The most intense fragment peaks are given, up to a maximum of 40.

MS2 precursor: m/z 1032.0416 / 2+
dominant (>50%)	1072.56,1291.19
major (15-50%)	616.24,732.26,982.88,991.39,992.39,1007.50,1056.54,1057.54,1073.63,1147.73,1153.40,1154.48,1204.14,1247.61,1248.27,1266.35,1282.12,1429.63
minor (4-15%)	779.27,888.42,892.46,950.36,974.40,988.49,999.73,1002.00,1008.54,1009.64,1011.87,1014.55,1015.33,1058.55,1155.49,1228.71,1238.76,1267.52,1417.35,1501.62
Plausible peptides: {"VLMQDFTGVPAIVDLAAM[+15.9949]R": 0.40, "VLM[+15.9949]QDFTGVPAIVDLAAMR": 0.20, "none of these": 0.40}
The doubt is over which residue is modified.
Observed mass: 2062.069 Da
Fragment matches for the first candidate:
b8: 892.46
b9-NH3: 974.40
b9: 991.39
b9 isotope: 992.39
y10: 1072.56
y10 isotope: 1073.63
y12: 1228.71

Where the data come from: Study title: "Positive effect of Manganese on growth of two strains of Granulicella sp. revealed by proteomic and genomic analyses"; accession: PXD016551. Sample: Granulicella sp. Cells bead-beaten in TE buffer, cytosolic proteins separated by SDS-PAGE, lanes cut into 10 slices, in-gel trypsin digestion; EASY-nLC II 76 min gradient, LTQ Orbitrap Velos, data-dependent top-20 CID, positive mode. Sample details: strain: WH15; genome: CP042596; material: cells (cytosolic protein extract); time: day 4 of growth; medium: PSYL5 medium. The digest was prepared with trypsin. Instrument: LTQ Orbitrap Velos; fragmentation: CID. Fragments were measured at unit resolution, so match them within 0.5 m/z.